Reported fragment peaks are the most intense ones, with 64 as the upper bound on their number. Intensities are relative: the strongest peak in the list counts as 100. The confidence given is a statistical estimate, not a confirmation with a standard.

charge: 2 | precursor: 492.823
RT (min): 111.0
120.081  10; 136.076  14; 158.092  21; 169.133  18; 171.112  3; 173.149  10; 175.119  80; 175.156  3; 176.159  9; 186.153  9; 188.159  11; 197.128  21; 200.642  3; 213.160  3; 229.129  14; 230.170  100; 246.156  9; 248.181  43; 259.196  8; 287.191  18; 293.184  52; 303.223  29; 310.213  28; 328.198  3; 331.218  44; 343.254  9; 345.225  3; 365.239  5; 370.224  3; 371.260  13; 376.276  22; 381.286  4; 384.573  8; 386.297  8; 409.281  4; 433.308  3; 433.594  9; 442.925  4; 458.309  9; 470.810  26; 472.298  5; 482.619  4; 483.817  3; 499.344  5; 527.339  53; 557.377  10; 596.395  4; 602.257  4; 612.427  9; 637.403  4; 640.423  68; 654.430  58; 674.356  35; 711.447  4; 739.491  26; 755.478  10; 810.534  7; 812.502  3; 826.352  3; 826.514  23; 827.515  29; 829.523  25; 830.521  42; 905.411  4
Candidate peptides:
1. (tmt)-TPVLVAR, probability 0.99
Modifications: a TMT 6/10/11-plex tag on the N-terminus
Molecular formula: C42[13C]4H82N11[15N]O11
Monoisotopic mass: 983.6331 Da
Intensity explained: 52%
Cleavages seen: 6 of 6
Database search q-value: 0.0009
Observed mass: 983.631 Da
Order not fixed by the main ion series: none
Annotation: 175.119 (y1+ +R) | 246.156 (y2+ +A) | 345.225 (y3+ +V) | 458.309 (y4+ +L) | 557.377 (y5+ +V) | 654.430 (y6+ +P) | 331.218 (b1+ +(tmt)-T) | 527.339 (b3+ +PV) | 640.423 (b4+ +L) | 739.491 (b5+ +V) | 810.534 (b6+ +A) | 158.092 (y1-NH3+) | 229.129 (y2-NH3+) | 328.198 (y3-NH3+) | 637.403 (y6-NH3+) | 303.223 (a1+) | 499.344 (a3+) | 612.427 (a4+) | 483.817 (prec-H2O++) | 310.213 (internal PVL) | 409.281 (internal PVLV) | 230.170 (whole tag)

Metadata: The material is from Homo sapiens. The proteins were cleaved with trypsin. Acquisition: HCD on Q Exactive.